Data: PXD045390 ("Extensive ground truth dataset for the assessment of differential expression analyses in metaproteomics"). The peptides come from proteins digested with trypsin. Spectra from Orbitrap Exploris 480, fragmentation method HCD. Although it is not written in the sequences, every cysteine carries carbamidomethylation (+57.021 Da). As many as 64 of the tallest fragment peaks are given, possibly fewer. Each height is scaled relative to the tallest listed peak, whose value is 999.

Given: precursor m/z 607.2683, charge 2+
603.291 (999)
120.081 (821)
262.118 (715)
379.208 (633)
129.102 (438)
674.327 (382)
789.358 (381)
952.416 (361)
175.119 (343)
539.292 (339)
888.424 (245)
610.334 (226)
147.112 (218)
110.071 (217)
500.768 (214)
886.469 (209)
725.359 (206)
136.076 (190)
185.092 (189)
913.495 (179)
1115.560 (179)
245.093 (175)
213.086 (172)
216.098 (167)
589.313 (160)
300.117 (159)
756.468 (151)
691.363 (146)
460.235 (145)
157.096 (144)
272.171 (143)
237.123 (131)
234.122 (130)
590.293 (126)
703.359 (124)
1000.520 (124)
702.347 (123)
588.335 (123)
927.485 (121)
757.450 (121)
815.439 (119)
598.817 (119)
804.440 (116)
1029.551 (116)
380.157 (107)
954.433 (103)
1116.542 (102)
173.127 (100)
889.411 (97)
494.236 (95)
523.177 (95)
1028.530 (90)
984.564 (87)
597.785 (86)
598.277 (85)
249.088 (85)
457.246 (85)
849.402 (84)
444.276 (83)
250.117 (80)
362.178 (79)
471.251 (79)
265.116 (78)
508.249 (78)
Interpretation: FNYDAPSPM[Oxidation]R
Estimated confidence: 99%
Competing matches: -
PTMs: oxidation on M9; Calculated mass: 1212.5234 Da; Mass error: -1.1 ppm; Intensity explained: 44%; Bond coverage: 5 of 9; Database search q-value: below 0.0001; Precursor neutral mass: 1212.522 Da
Matched peaks:
175.12  y1 +R
603.29  y5
674.33  y6 +A
789.36  y7 +D
952.42  y8 +Y
262.12  b2 +FN
539.29  y5-CH4SO
610.33  y6-CH4SO
725.36  y7-CH4SO
888.42  y8-CH4SO
245.09  b2-NH3
523.18  b4-NH3
234.12  a2
120.08  F immonium
136.08  Y immonium